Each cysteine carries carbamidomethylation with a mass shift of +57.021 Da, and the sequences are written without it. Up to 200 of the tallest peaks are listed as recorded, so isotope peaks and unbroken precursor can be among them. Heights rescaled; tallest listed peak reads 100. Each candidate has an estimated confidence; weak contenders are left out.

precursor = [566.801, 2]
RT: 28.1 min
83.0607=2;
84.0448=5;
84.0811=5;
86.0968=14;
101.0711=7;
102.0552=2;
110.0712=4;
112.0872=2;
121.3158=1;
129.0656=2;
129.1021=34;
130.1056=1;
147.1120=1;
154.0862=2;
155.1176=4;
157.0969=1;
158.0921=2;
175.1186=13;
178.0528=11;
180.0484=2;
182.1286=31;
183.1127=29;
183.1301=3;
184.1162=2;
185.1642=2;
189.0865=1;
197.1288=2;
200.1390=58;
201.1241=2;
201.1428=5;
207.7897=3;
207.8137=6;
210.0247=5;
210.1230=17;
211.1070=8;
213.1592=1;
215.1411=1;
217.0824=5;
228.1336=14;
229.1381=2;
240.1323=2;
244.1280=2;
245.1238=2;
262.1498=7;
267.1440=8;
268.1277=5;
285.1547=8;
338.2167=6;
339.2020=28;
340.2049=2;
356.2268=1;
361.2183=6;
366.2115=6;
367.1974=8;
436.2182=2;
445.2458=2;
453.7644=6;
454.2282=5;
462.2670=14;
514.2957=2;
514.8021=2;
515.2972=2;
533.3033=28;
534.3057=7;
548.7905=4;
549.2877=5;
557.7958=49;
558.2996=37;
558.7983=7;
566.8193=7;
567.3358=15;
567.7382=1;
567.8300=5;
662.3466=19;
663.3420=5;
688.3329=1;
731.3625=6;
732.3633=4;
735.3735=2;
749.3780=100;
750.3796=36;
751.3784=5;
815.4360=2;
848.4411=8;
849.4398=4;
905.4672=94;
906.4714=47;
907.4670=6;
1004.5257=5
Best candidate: QVGVSEATVSR 0.99
Mods: none | Calculated monoisotopic mass: 1131.5884 Da | Explained intensity: 78% | Backbone bonds with an ion: 10 of 10 | Species: Amycolatopsis mediterranei | Order taken from the database: none
Fragment matches: 84.0448 imm E-H2O | 101.0711 a1 | 102.0552 imm E | 112.0872 imm R-NH3 | 129.1021 int(VG-CO) | 130.1056 int(VG-CO) iso1 | 157.0969 int(VG) | 158.0921 y1-NH3 | 175.1186 y1 | 183.1127 int(TV-H2O) | 184.1162 int(TV-H2O) iso1 | 189.0865 int(SE-CO) | 200.1390 a2 | 201.1241 int(TV) | 201.1428 a2 iso1 | 210.1230 b2-H2O | 211.1070 b2-NH3 | 217.0824 int(SE) | 228.1336 b2 | 229.1381 b2 iso1 | 244.1280 int(GVS) | 245.1238 y2-NH3 | 262.1498 y2 | 267.1440 b3-H2O | 268.1277 b3-NH3 | 285.1547 b3 | 361.2183 y3 | 366.2115 b4-H2O | 367.1974 b4-NH3 | 454.2282 b5-NH3 | 462.2670 y4 | 533.3033 y5 | 534.3057 y5 iso1 | 557.7958 prec-H2O^2 | 558.2996 prec-H2O^2 iso1 | 558.7983 prec-H2O^2 iso2 | 662.3466 y6 | 731.3625 y7-H2O | 732.3633 y7-H2O iso1 | 749.3780 y7 | 750.3796 y7 iso1 | 751.3784 y7 iso2 | 848.4411 y8 | 849.4398 y8 iso1 | 905.4672 y9 | 906.4714 y9 iso1 | 907.4670 y9 iso2 | 1004.5257 y10

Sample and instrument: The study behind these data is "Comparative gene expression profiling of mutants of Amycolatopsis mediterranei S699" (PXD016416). The specimen is from Amycolatopsis mediterranei S699. The sample: material: cells. Digestion was done with trypsin. Instrument: Q Exactive.